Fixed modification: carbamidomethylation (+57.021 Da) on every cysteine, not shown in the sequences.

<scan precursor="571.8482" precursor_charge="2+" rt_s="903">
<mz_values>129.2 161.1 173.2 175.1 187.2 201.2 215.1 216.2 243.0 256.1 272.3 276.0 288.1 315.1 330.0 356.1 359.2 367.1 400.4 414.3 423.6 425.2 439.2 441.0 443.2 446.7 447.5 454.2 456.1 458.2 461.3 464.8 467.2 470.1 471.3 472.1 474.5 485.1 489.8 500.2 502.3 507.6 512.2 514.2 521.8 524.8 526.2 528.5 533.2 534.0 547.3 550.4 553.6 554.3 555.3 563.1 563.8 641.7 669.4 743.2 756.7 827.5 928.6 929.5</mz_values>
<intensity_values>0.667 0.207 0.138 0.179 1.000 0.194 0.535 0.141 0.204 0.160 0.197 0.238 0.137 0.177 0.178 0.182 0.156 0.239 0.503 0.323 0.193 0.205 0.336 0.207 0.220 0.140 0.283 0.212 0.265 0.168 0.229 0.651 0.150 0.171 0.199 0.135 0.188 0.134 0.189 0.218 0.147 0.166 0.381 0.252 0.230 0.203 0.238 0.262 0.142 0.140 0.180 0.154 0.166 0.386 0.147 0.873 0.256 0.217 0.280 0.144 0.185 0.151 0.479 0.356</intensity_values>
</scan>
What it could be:
  TITADIKKPR (firm, 99%)
Chemical formula: C50H91N15O15; Theoretical neutral mass: 1141.6819 Da; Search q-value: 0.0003; Species: Methylorubrum extorquens; Order taken from the database: T1-I2
Peaks accounted for:
175.1: y1
187.2: a2
215.1: b2
272.3: y2
359.2: a4
400.4: y3
414.3: y7(2+)
464.8: y8(2+)
502.3: b5
528.5: y4
563.1: precursor-H2O(2+)
641.7: y5
756.7: y6
827.5: y7
928.6: y8
929.5: y8 iso1

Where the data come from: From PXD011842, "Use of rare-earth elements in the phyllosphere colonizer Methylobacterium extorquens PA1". In terms of species, the sample is from Methylorubrum extorquens PA1. Sample details: strain: PA1; material: bacterial cells. enzyme=trypsin. Recorded with HCD fragmentation (instrument: Orbitrap Fusion). The fragment scans are low resolution (about ±0.5 m/z).